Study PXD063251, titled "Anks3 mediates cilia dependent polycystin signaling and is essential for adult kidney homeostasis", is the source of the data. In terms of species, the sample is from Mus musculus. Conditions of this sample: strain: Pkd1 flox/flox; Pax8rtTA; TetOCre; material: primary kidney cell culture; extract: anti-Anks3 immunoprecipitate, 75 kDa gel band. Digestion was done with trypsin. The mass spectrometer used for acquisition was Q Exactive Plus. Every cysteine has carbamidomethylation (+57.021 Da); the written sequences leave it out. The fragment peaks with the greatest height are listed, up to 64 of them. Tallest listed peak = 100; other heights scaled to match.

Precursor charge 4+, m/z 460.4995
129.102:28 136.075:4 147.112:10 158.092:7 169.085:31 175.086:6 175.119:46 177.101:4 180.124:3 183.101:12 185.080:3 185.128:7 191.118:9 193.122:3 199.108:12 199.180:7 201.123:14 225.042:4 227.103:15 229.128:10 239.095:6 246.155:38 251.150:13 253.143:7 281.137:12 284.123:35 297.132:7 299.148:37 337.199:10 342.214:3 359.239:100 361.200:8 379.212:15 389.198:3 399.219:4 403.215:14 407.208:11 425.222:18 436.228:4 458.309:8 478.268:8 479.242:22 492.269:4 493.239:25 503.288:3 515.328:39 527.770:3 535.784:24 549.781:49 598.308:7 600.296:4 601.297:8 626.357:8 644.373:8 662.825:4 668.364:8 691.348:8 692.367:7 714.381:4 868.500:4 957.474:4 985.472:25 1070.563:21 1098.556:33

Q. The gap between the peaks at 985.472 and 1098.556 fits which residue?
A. The step is 113.084; leucine or isoleucine (L/I) has residue mass 113.084 and matches it.

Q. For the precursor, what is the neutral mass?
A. First m/z − 1.00728, then × 4: 1837.969 Da.

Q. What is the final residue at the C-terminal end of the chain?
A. Arginine, i.e. R.

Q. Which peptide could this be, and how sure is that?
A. DDKERPPFIPEGVIAR
Confidence: 99%

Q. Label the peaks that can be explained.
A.
m/z 175.12: y1
m/z 246.16: y2
m/z 359.24: y3
m/z 180.12: y3^2
m/z 458.31: y4
m/z 515.33: y5
m/z 644.37: y6
m/z 985.47: b8
m/z 493.24: b8^2
m/z 1098.56: b9
m/z 549.78: b9^2
m/z 598.31: b10^2
m/z 662.83: b11^2
m/z 158.09: y1-NH3
m/z 229.13: y2-NH3
m/z 342.21: y3-NH3
m/z 626.36: y6-H2O
m/z 957.47: a8
m/z 1070.56: a9
m/z 185.13: int(IA)
m/z 199.11: int(PE-CO)
m/z 227.10: int(PE)
m/z 284.12: int(PEG)

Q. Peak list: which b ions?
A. b8, b9, b10 and b11.

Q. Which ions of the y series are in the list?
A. y1, y2, y3, y4, y5 and y6.